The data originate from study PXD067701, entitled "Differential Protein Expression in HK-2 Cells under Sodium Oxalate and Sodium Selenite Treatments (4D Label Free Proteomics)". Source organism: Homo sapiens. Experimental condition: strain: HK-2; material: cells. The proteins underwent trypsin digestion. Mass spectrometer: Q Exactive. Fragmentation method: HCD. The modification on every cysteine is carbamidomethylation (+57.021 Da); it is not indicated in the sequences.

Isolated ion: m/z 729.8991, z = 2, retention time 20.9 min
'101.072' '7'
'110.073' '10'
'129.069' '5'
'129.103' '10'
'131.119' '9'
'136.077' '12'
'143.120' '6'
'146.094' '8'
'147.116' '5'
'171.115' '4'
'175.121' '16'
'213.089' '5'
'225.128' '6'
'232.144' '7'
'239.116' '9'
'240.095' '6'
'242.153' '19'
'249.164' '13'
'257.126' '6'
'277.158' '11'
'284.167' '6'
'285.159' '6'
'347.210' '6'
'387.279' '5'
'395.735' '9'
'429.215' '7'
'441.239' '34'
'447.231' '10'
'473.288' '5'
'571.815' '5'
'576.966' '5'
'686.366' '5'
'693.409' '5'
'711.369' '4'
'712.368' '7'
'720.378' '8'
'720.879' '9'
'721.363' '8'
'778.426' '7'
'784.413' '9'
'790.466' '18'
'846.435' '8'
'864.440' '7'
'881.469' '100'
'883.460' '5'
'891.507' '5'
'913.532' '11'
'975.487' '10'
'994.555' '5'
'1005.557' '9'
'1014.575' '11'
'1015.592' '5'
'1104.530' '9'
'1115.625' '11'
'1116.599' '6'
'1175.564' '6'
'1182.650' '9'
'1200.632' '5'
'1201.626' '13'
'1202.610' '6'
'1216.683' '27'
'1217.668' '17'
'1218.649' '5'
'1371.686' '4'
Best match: LYSTLPPQQQQR
Assignment confidence: probable
Theoretical neutral mass: 1457.7627 Da | Precursor mass error: +14.4 ppm | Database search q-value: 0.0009 | Protein: ATP-dependent RNA helicase DHX15 (DHX15, O43143) | Location: 388-399
Peak assignments: 101.072 (imm. Q), 136.077 (imm. Y), 175.121 (y1), 249.164 (a2), 277.158 (b2), 441.239 (y7(2+)), 447.231 (b4-18), 784.413 (y6), 864.440 (y7-17), 881.469 (y7), 883.460 (b8-17), 994.555 (y8)